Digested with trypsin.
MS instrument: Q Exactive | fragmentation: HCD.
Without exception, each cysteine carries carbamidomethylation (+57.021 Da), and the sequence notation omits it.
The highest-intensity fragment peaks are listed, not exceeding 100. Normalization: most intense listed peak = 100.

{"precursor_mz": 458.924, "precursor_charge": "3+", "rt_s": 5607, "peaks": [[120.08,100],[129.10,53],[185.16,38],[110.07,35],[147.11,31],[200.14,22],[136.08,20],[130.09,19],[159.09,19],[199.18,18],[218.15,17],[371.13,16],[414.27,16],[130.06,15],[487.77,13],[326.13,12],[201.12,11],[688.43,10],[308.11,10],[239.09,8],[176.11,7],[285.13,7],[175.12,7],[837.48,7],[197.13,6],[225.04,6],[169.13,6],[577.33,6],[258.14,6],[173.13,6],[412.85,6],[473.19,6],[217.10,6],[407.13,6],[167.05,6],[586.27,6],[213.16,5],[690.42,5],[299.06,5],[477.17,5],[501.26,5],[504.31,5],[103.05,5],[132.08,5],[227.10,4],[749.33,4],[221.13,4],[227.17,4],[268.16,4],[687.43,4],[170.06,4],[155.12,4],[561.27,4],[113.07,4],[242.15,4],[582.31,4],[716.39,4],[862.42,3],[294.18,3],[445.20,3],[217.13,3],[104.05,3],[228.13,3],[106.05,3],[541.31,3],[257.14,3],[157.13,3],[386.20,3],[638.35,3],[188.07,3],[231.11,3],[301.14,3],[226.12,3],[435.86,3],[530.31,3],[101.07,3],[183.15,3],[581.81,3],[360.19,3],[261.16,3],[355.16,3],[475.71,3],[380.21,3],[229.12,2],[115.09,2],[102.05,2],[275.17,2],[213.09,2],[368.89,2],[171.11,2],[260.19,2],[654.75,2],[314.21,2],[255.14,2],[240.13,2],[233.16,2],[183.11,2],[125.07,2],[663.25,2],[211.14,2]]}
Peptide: VIGMHFIYPVAK 99%
Intensity explained: 59%
Cleavages seen: 9 of 11
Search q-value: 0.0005
Measured neutral mass: 1373.750 Da
Order not fixed by the main ion series: G3-M4, P9-V10
Assignments:
147.11  y1
218.15  y2
414.27  y4
577.33  y5
690.42  y6
837.48  y7
487.77  y8++
581.81  y10++
638.35  y11++
213.16  b2
129.10  y1-H2O
130.09  y1-NH3
200.14  y2-H2O
201.12  y2-NH3
185.16  a2
169.13  int(PV-CO)
171.11  int(IG)
197.13  int(PV)
233.16  int(FI-CO)
257.14  int(HF-CO)
261.16  int(FI)
268.16  int(PVA)
285.13  int(HF)
326.13  int(GMH)
473.19  int(GMHF)
561.27  int(HFIY)
104.05  immonium M
110.07  immonium H
120.08  immonium F
136.08  immonium Y
582.31  y10++ isotope